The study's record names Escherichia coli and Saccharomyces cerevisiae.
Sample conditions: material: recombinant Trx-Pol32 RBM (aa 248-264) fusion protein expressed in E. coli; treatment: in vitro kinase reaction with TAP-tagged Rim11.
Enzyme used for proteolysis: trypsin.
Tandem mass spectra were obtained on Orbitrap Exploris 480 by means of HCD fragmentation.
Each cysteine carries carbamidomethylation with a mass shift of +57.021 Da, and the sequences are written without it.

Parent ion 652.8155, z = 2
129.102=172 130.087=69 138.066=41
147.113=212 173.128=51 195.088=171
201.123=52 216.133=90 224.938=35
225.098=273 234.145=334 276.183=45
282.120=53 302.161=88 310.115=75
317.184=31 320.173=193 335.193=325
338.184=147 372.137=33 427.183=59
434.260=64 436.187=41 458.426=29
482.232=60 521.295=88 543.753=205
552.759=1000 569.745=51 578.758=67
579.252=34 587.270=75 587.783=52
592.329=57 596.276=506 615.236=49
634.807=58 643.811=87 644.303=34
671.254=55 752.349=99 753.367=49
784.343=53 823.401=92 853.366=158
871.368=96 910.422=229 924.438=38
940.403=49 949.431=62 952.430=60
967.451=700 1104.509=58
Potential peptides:
1. ISHGSACASVTSK (0.99)
Mods: only the fixed ones; Bonds covered: 12 of 12; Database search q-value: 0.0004; Peptide ends: one end was not made by the enzyme; Order not shown by the fragments: none
Assignments:
129.102	y(1)-H2O
130.087	y(1)-NH3
147.113	y(1)
173.128	a(2)
195.088	int. HG
201.123	b(2)
216.133	y(2)-H2O
225.098	int. SH
234.145	y(2)
282.120	int. SHG
317.184	y(3)-H2O
320.173	b(3)-H2O
335.193	y(3)
338.184	b(3)
427.183	b(9)-H2O^2
434.260	y(4)
436.187	b(9)^2
482.232	b(5)
521.295	y(5)
543.753	y(11)-H2O^2
552.759	y(11)^2
587.270	y(12)-H2O^2
592.329	y(6)
596.276	y(12)^2
643.811	p-H2O^2
644.303	p-NH3^2
752.349	y(7)
784.343	b(8)
823.401	y(8)
853.366	b(9)-H2O
871.368	b(9)
910.422	y(9)
949.431	y(10)-H2O
952.430	b(10)-H2O
967.451	y(10)
1104.509	y(11)